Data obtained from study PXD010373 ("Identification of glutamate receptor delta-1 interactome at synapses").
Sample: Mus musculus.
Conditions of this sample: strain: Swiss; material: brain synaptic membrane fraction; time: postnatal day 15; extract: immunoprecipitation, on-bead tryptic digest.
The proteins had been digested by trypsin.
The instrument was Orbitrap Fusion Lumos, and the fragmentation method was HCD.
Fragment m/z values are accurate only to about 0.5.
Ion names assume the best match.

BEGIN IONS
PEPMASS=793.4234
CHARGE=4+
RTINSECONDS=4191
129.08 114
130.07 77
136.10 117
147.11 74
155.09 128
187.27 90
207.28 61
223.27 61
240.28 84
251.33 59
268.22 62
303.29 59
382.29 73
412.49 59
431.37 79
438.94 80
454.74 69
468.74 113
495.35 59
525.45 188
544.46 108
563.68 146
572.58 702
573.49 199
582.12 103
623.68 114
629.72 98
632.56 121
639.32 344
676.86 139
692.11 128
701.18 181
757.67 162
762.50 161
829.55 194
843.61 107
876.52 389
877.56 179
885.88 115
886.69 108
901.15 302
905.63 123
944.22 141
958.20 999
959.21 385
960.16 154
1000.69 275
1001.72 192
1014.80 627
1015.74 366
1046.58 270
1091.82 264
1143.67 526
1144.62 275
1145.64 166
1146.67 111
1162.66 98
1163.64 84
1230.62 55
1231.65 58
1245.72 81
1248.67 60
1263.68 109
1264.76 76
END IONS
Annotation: y1 at 147.11, y2 at 303.29, y3 at 431.37, y4 at 544.46, y6 at 762.50, y7 at 876.52, y7^2 at 438.94, y8^2 at 495.35, y9 at 1046.58, y10 at 1143.67, y10^2 at 572.58, y15^2 at 829.55, y16^2 at 885.88, b2 at 251.33, b7^2 at 412.49, b8^2 at 468.74, b9^2 at 525.45, b10 at 1162.66, b10^2 at 582.12, b11 at 1263.68, b11^2 at 632.56, b12^2 at 701.18, b13^2 at 757.67, b15^2 at 843.61, b16^2 at 901.15, b17^2 at 958.20, b17^3 at 639.32, b18^2 at 1014.80, b20^2 at 1091.82, b23^2 at 1248.67, y1-H2O at 129.08, b11-H2O at 1245.72, a2 at 223.27, y7 M+1 at 877.56, y10 M+1 at 1144.62, b10 M+1 at 1163.64, b11 M+1 at 1264.76
Likeliest peptide: HLDRVDSILLTHIGDDNLPGINSMLQRK
Conf.: 99%
Modified residues: none
Formula: C136H228N42O43S
Mass error: -0.7 ppm
Intensity explained: 67%
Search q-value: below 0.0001
Source protein: Microtubule-associated protein 1B (Map1b, P14873)
Location: 300-327
Protein's organism: Mus musculus
Stretches of unproven order: H1-L2, D3-S7, G14-D15